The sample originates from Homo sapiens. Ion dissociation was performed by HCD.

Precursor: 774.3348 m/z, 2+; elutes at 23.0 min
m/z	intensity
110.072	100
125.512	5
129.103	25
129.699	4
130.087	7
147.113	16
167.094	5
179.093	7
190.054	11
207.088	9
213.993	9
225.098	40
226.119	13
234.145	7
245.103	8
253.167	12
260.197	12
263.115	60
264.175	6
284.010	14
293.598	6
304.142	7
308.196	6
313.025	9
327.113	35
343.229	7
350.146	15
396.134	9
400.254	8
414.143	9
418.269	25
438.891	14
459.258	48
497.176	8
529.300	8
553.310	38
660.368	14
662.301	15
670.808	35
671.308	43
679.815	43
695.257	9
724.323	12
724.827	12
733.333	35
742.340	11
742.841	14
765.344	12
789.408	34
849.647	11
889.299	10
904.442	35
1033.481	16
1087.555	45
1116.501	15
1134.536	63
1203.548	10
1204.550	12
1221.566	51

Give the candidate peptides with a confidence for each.
[Acetyl]-M[Oxidation]HSTEDENQGTIK [0.99]

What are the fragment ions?
immonium H at 110.072, y1-18 at 129.103, y1-17 at 130.087, y1 at 147.113, b1 at 190.054, internal HS-18 at 207.088, internal HS at 225.098, y2 at 260.197, b2-64 at 263.115, b2 at 327.113, b3-64 at 350.146, b3-18 at 396.134, y4-18 at 400.254, b3 at 414.143, y4 at 418.269, y5-17 at 529.300, y6 at 660.368, y12-18(2+) at 670.808, y12-18(2+) iso1 at 671.308, y12(2+) at 679.815, precursor-64(2+) at 742.340, precursor-64(2+) iso1 at 742.841, y7 at 789.408, y8 at 904.442, y9 at 1033.481, y10 at 1134.536, y11-18 at 1203.548, y11-18 iso1 at 1204.550, y11 at 1221.566